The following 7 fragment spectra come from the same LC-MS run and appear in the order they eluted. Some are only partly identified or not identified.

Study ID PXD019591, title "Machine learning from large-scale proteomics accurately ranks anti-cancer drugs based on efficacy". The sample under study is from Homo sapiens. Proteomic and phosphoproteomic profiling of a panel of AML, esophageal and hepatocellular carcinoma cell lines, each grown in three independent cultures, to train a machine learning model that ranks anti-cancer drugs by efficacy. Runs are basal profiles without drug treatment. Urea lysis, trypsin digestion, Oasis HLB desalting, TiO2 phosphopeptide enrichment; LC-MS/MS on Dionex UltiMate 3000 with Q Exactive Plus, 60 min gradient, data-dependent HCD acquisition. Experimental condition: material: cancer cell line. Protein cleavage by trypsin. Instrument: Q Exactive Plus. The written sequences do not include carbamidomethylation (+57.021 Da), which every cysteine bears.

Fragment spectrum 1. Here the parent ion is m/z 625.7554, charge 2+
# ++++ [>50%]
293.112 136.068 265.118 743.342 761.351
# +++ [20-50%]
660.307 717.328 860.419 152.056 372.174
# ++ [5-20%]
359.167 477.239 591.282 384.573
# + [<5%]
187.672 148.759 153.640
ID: YEVTS(ph)GGGGTSR [highly likely]
Modifications: phosphorylation on S5 | Monoisotopic mass: 1249.4976 Da | Share of listed intensity explained: 55% | Backbone bonds with an ion: 3 of 11 | Organism: Homo sapiens | Neutral mass: 1249.496 Da
Interpreted peaks:
265.118 → a2
293.112 → b2
477.239 → y5
591.282 → y7
660.307 → y8-H3PO4
761.351 → y9-H3PO4
860.419 → y10-H3PO4

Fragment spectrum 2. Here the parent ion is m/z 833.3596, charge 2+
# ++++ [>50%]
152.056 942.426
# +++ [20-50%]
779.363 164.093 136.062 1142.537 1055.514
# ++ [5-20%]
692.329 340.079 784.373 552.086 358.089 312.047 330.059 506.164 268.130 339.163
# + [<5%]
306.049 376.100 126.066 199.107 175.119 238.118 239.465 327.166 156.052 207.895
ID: TPS(ph)ASSLYSGSAQSSR [more likely than not]; else T(ph)PSASSLYSGSAQSSR [less likely]; else TPSAS(ph)SLYSGSAQSSR [less likely]
The site of the modification is ambiguous.
Organism: Homo sapiens | Neutral mass: 1664.705 Da
Interpreted peaks, taking the likeliest candidate:
175.119 → y1
199.107 → b2
268.130 → b3-H3PO4
339.163 → b4-H3PO4
506.164 → b5-H2O
692.329 → y7
779.363 → y8
784.373 → precursor-H3PO4++
942.426 → y9
1055.514 → y10
1142.537 → y11

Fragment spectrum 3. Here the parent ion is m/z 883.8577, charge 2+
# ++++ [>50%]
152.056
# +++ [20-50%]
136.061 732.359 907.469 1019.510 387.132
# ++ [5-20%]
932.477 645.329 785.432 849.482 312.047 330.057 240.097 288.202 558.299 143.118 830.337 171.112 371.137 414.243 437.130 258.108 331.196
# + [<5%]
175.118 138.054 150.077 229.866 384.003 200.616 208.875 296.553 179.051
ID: EQM(ox)MNSSISSGSGS(ph)LR [more likely than not]; else EQM(ox)MNSSISSGS(ph)GSLR [less likely]
The site of the modification is ambiguous.
Organism: Homo sapiens | Neutral mass: 1765.701 Da
Interpreted peaks, taking the likeliest candidate:
175.118 → y1
240.097 → b2-H2O
258.108 → b2
288.202 → y2
387.132 → b3-H2O
414.243 → y4-H3PO4
558.299 → y6-H3PO4
645.329 → y7-H3PO4
732.359 → y8-H3PO4
830.337 → y8
932.477 → y10-H3PO4
1019.510 → y11-H3PO4

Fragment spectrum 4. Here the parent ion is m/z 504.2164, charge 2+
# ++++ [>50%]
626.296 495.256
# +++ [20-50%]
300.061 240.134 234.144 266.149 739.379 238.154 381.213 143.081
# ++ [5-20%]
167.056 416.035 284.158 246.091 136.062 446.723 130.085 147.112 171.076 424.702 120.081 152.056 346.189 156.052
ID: S(ph)TLMNFSK [more likely than not]; else ST(ph)LMNFSK [less likely]
The site of the modification is ambiguous.
Organism: Homo sapiens | Neutral mass: 1006.418 Da
Interpreted peaks, taking the likeliest candidate:
120.081 → Imm-F
130.085 → y1-NH3
147.112 → y1
171.076 → b2-H3PO4
234.144 → y2
246.091 → internal MN
284.158 → b3-H3PO4
381.213 → y3
495.256 → y4
626.296 → y5
739.379 → y6

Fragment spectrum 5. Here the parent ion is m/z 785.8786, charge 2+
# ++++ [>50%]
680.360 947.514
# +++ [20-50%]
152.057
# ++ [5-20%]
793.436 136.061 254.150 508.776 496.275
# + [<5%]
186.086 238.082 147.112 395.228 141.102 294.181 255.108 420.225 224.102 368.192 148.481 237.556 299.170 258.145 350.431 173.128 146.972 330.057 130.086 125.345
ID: ASIGQS(ph)PGLPSTTFK [almost certain]
Modifications: phosphorylation on S6 | Monoisotopic mass: 1569.7440 Da | Share of listed intensity explained: 75% | Backbone bonds with an ion: 7 of 14 | Organism: Homo sapiens | Neutral mass: 1569.743 Da
Interpreted peaks:
130.086 → y1-NH3
147.112 → y1
186.086 → internal GQ
254.150 → b3-H2O
258.145 → internal SIG
294.181 → y2
299.170 → internal IGQ
395.228 → y3
496.275 → y4
508.776 → y10-H3PO4++
680.360 → y6
793.436 → y7
947.514 → y9

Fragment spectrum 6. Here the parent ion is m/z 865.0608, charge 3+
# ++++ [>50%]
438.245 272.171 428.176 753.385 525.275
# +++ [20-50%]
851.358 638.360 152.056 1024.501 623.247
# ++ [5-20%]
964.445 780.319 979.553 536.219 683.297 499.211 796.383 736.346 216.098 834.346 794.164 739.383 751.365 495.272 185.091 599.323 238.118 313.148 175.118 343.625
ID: EATNTTSEPSAPSQDLLDLSPS(ph)PR [highly likely]
Modifications: phosphorylation on S22 | Monoisotopic mass: 2592.1592 Da | Share of listed intensity explained: 80% | Backbone bonds with an ion: 8 of 23 | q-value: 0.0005 | Organism: Homo sapiens | Neutral mass: 2592.161 Da
Interpreted peaks:
175.118 → y1
185.091 → internal PS
216.098 → internal TN
272.171 → y2
313.148 → internal PSQ
428.176 → internal PSQD
438.245 → y4-H3PO4
499.211 → b5-H2O
525.275 → y5-H3PO4
536.219 → y4
623.247 → y5
638.360 → y6-H3PO4
736.346 → y6
739.383 → y14-H3PO4++
753.385 → y7-H3PO4
834.346 → b8
851.358 → y7
964.445 → y8
979.553 → y9-H3PO4

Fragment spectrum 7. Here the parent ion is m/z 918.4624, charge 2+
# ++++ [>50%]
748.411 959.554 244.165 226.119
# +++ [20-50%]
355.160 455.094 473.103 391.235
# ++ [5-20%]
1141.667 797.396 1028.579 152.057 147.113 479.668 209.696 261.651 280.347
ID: LEPQELS(ph)PLSATVFPK [highly likely]
Modifications: phosphorylation on S7 | Monoisotopic mass: 1834.9118 Da | Share of listed intensity explained: 79% | Backbone bonds with an ion: 5 of 15 | Neutral mass: 1834.910 Da
Interpreted peaks:
147.113 → y1
226.119 → internal PQ
244.165 → y2
355.160 → internal EPQ
391.235 → y3
748.411 → y14-H3PO4++
797.396 → y14++
959.554 → y9
1028.579 → y10-H3PO4
1141.667 → y11-H3PO4